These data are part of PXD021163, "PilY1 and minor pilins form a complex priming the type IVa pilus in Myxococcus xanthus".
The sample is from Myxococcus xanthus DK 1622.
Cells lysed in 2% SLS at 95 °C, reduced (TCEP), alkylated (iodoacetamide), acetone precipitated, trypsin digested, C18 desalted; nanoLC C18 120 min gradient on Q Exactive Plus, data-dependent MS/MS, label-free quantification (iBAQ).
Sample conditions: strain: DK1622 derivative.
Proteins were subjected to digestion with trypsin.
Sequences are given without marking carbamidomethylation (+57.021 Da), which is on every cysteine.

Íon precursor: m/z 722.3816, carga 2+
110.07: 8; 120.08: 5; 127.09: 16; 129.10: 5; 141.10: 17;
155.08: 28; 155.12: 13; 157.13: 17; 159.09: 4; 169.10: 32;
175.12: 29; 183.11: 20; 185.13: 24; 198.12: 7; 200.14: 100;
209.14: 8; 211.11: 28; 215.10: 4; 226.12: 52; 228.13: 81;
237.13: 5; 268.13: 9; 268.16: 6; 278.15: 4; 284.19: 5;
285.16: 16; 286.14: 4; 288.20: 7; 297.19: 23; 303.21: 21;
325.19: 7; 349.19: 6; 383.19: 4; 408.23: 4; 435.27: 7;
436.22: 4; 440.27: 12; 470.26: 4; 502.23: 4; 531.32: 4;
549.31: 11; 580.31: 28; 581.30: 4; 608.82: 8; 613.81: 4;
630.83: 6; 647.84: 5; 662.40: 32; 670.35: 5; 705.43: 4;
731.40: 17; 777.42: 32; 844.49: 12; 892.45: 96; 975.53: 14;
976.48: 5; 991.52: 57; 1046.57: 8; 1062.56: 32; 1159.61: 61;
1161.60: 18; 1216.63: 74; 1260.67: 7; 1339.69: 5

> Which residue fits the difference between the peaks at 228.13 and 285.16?
A gap of 57.03 fits glycine (G), residue mass 57.02.

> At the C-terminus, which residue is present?
Arginine, written R.

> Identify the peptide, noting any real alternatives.
NLGPAVDDLNFIR, high, 99%

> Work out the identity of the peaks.
175.12 -> y1, 288.20 -> y2, 435.27 -> y3, 549.31 -> y4, 662.40 -> y5, 777.42 -> y6, 892.45 -> y7, 991.52 -> y8, 1062.56 -> y9, 1159.61 -> y10, 580.31 -> y10++, 1216.63 -> y11, 608.82 -> y11++, 228.13 -> b2, 285.16 -> b3, 211.11 -> b2-NH3, 268.13 -> b3-NH3, 436.22 -> b5-NH3, 200.14 -> a2, 127.09 -> internal GP-CO, 141.10 -> internal PA-CO, 155.08 -> internal GP, 169.10 -> internal PA, 215.10 -> internal VD, 226.12 -> internal GPA, 268.16 -> internal LGP, 286.14 -> internal AVD, 325.19 -> internal GPAV, 383.19 -> internal PAVD, 120.08 -> F immonium